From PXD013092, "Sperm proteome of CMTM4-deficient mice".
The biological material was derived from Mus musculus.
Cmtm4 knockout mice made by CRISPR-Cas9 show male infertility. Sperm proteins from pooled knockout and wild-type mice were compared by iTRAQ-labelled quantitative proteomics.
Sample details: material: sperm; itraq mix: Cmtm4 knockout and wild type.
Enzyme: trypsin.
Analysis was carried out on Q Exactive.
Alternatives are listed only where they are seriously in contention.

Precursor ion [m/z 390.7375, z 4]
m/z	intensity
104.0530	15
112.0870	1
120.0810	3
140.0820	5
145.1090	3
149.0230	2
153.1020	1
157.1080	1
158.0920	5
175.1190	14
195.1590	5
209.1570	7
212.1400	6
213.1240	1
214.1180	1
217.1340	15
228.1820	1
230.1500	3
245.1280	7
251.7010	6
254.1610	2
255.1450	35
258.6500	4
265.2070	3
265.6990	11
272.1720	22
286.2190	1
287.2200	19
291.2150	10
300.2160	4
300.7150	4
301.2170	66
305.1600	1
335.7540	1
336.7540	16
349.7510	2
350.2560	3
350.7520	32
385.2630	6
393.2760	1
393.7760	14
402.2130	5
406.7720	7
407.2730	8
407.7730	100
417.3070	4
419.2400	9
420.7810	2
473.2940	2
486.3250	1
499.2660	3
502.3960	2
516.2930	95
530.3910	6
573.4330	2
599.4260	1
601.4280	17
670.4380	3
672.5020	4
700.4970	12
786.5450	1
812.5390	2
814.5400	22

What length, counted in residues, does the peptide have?
The peptide has 11 residues.

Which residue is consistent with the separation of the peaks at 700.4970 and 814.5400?
Difference 114.0430, in line with asparagine (N) (residue mass 114.0429).

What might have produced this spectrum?
[iTRAQ4plex]-K[iTRAQ4plex]LAVNMVPFPR
Confidence: 0.99
Alternatives: none

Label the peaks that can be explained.
* 104.05 = imm(M)
* 112.09 = imm(R-NH3)
* 120.08 = imm(F)
* 145.11 = intact tag
* 157.11 = y1-H2O
* 158.09 = y1-NH3
* 175.12 = y1
* 209.16 = b1++
* 214.12 = int VN
* 217.13 = int PF-CO
* 245.13 = int PF
* 254.16 = y2-H2O
* 255.15 = y2-NH3
* 258.65 = y4++
* 265.70 = b2++
* 272.17 = y2
* 301.22 = b3++
* 350.75 = b4++
* 402.21 = y3-NH3
* 407.77 = b5++
* 417.31 = b1
* 419.24 = y3
* 473.29 = b6++
* 499.27 = y4-NH3
* 502.40 = a2
* 516.29 = y4
* 530.39 = b2
* 573.43 = a3
* 601.43 = b3
* 672.50 = a4
* 700.50 = b4
* 786.55 = a5
* 814.54 = b5